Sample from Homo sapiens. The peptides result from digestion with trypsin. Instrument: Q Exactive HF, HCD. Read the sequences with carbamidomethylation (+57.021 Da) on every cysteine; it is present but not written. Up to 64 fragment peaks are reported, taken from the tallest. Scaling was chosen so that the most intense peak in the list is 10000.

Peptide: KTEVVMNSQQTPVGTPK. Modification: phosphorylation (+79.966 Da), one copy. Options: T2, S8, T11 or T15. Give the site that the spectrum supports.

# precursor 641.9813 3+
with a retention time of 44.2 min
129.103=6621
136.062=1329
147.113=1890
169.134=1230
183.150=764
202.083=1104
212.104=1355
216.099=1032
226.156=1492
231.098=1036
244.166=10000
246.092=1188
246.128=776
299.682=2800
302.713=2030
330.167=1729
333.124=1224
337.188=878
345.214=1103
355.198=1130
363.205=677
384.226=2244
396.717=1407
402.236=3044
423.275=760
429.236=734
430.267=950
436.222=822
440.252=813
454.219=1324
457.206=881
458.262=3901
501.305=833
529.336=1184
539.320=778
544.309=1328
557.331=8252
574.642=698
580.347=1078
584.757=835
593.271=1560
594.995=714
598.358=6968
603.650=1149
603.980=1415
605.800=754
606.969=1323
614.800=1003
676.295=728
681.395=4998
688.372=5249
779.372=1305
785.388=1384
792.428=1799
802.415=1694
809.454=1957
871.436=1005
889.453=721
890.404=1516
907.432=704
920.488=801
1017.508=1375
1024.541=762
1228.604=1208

What is seen for y8++ at 454.219, y7 at 779.372 and b9 at 1017.508 fits T11 and does not fit S8. T11, not T15, is consistent with y6++ at 299.682, y4 at 402.236 and y6 at 598.358. Putting the modification on T11 matches b4 at 458.262, b5 at 557.331 and b6 at 688.372; putting it on T2 does not. Site: T11. Peptide: KTEVVMNSQQT[Phospho]PVGTPK.

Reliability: secure, 99%
Assignments: 129.10 -> y1-H2O; 147.11 -> y1; 202.08 -> int NS; 216.10 -> int SQ; 226.16 -> y2-H2O; 231.10 -> int TE; 244.17 -> y2; 246.09 -> int MN; 299.68 -> y6++; 330.17 -> int TEV; 333.12 -> int MNS; 345.21 -> y3; 355.20 -> int PVGT; 384.23 -> y4-H2O; 402.24 -> y4; 429.24 -> int TEVV; 430.27 -> a4; 436.22 -> b8-H2O++; 440.25 -> b4-H2O; 454.22 -> y8++; 458.26 -> b4; 501.31 -> y5; 529.34 -> a5; 539.32 -> b5-H2O; 557.33 -> b5; 580.35 -> y6-H2O; 598.36 -> y6; 614.80 -> b11-H3PO4++; 681.40 -> y7-H3PO4; 688.37 -> b6; 779.37 -> y7; 785.39 -> b7-NH3; 802.42 -> b7; 809.45 -> y8-H3PO4; 871.44 -> b8-H2O; 889.45 -> b8; 890.40 -> y8-NH3; 907.43 -> y8; 1017.51 -> b9; 1024.54 -> y10-H3PO4; 1228.60 -> b11-H3PO4